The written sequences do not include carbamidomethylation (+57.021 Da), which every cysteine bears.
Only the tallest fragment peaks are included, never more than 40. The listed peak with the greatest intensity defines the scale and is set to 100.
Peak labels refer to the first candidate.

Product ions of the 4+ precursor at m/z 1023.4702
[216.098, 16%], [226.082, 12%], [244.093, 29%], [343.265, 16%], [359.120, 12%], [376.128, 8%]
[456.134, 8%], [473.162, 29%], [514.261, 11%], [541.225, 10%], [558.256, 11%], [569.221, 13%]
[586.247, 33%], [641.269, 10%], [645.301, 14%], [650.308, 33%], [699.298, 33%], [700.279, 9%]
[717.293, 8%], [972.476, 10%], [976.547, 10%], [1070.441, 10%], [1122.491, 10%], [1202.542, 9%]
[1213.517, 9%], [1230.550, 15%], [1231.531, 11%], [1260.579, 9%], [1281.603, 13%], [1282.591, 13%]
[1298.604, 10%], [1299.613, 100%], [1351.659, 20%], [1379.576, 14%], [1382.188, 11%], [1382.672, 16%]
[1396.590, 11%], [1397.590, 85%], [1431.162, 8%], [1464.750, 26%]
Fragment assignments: 1299.613 is y12-H3PO4, 1397.590 is y12, 650.308 is y12-H3PO4(2+), 586.247 is b5, 699.298 is y12(2+), 244.093 is b2, 473.162 is b4, 216.098 is a2, 343.265 is int. PLK(+4), 1230.550 is b11, 1379.576 is y12-H2O, 569.221 is b5-NH3, 1282.591 is b23-NH3(2+), 226.082 is b2-H2O, 359.120 is b3, 558.256 is a5, 1382.188 is y25-H3PO4(2+), 1070.441 is y9, 641.269 is y5, 972.476 is y9-H3PO4, 1213.517 is b11-NH3, 1202.542 is y11-H3PO4, 456.134 is b4-NH3, 717.293 is b6, 1431.162 is y25(2+), 376.128 is int. TCN
Hits:
1) NEDNIMTAQNVPLK(+4)PQTSGYTCNIPTESNLDS(ph)GEHK(+4): 0.80
2) NEDNIMTAQNVPLK(+4)PQTSGYTCNIPTES(ph)NLDSGEHK(+4): 0.10
Localization is not certain.
Source protein: Centromere protein C (CENPC, Q03188)
Position in protein: 642-677
Protein's organism: Homo sapiens
Neutral mass: 4089.852 Da

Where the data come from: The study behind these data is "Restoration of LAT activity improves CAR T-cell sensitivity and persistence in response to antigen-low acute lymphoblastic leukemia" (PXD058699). The sample under study is from Homo sapiens. The sample: strain: Jurkat (CD22BBz CAR clone) co-incubated with NALM6; material: cells; time: 15 min co-incubation; extract: phosphopeptides (TiO2 and Fe-NTA enrichment); fraction: high pH fraction 5. Peptides were produced with trypsin as the protease. Fragmentation was carried out by HCD, with Q Exactive HF-X as the instrument.